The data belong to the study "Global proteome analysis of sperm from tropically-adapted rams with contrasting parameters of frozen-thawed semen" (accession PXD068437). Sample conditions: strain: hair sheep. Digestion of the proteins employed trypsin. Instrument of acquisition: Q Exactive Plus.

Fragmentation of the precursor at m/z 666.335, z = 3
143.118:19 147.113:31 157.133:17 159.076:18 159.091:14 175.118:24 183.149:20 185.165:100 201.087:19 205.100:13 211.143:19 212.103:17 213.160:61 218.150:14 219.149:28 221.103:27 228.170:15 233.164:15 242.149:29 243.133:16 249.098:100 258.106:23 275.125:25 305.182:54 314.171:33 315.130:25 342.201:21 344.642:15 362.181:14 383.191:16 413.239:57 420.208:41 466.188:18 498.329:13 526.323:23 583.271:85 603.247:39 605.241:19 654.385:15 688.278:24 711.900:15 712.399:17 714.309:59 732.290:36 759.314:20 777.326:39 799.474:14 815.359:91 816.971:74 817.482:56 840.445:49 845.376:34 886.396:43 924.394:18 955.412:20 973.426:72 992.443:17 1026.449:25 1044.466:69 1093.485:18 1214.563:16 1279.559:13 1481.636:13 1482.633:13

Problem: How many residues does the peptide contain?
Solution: Residues: 19.

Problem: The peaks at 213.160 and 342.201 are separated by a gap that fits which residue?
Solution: A residue mass of 129.043, that of glutamate (E), matches the observed gap of 129.041.

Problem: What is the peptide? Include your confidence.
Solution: VLEAIQEGIASATMYDSAK (confidence 0.99)

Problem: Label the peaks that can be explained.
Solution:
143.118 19 unassigned
147.113 31 y1
157.133 17 unassigned
159.076 18 internal-AS
159.091 14 unassigned
175.118 24 unassigned
183.149 20 unassigned
185.165 100 a2
201.087 19 internal-EA
205.100 13 unassigned
211.143 19 unassigned
212.103 17 unassigned
213.160 61 b2
218.150 14 y2
219.149 28 unassigned
221.103 27 unassigned
228.170 15 unassigned
233.164 15 unassigned
242.149 29 internal-IQ
243.133 16 internal-LE
249.098 100 unassigned
258.106 23 internal-QE
275.125 25 unassigned
305.182 54 y3
314.171 33 internal-LEA
315.130 25 internal-QEG
342.201 21 b3
344.642 15 unassigned
362.181 14 unassigned
383.191 16 unassigned
413.239 57 b4
420.208 41 y4
466.188 18 unassigned
498.329 13 a5
526.323 23 b5
583.271 85 y5
603.247 39 unassigned
605.241 19 unassigned
654.385 15 b6
688.278 24 unassigned
711.900 15 unassigned
712.399 17 unassigned
714.309 59 y6
732.290 36 unassigned
759.314 20 unassigned
777.326 39 unassigned
799.474 14 unassigned
815.359 91 y7
816.971 74 unassigned
817.482 56 unassigned
840.445 49 b8
845.376 34 unassigned
886.396 43 y8
924.394 18 unassigned
955.412 20 y9-H2O
973.426 72 y9
992.443 17 unassigned
1026.449 25 y10-H2O
1044.466 69 y10
1093.485 18 unassigned
1214.563 16 y12
1279.559 13 unassigned
1481.636 13 unassigned
1482.633 13 unassigned

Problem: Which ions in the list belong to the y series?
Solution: y1, y2, y3, y4, y5, y6, y7, y8, y9, y10 and y12.